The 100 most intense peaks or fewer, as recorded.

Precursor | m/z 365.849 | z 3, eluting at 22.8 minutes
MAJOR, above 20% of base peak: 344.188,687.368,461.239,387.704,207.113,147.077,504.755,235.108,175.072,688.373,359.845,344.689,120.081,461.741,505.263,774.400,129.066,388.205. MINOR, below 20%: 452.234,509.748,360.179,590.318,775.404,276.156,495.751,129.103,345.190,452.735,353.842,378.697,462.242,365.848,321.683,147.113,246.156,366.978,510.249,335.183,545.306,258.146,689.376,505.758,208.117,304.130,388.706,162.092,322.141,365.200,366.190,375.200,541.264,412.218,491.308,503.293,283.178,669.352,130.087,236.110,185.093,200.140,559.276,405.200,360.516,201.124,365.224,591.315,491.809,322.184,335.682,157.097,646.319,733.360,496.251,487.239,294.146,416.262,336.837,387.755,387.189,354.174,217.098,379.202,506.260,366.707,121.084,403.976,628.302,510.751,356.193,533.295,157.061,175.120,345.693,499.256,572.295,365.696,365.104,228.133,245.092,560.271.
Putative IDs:
1) SSFSPGKEEK	99%
Elemental formula: C47H74N12O18
Share of listed intensity explained: 82%
Protein's organism: Homo sapiens
Observed mass: 1094.525 Da
Assignments:
mz,ion
147.113,y1
276.156,y2
405.200,y3
533.295,y4
590.318,y5
687.368,y6
344.188,y6++
774.400,y7
387.704,y7++
461.239,y8++
504.755,y9++
336.837,y9+++
175.072,b2
322.141,b3
129.103,y1-H2O
130.087,y1-NH3
258.146,y2-H2O
387.189,y3-H2O
669.352,y6-H2O
335.183,y6-H2O++
378.697,y7-H2O++
452.234,y8-H2O++
495.751,y9-H2O++
157.061,b2-H2O
304.130,b3-H2O
147.077,a2
294.146,a3
359.845,precursor-H2O+++
365.848,precursor+++
157.097,SP-CO internal
185.093,SP internal
207.113,SF-CO internal
217.098,SF-H2O internal
235.108,SF internal
283.178,PGK internal
412.218,PGKE internal
541.264,PGKEE internal
120.081,immonium F
121.084,immonium F 13C
208.117,SF-CO internal 13C
236.110,SF internal 13C
335.682,y6-H2O++ 13C
344.689,y6++ 13C
345.190,y6++ 13C2
345.693,y6++ 13C3
360.179,precursor-H2O+++ 13C
360.516,precursor-H2O+++ 13C2
379.202,y7-H2O++ 13C
388.205,y7++ 13C
388.706,y7++ 13C2
452.735,y8-H2O++ 13C
461.741,y8++ 13C
462.242,y8++ 13C2
496.251,y9-H2O++ 13C
688.373,y6 13C
689.376,y6 13C2
775.404,y7 13C

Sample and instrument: Taxonomy: Homo sapiens. Fragmentation was carried out by HCD.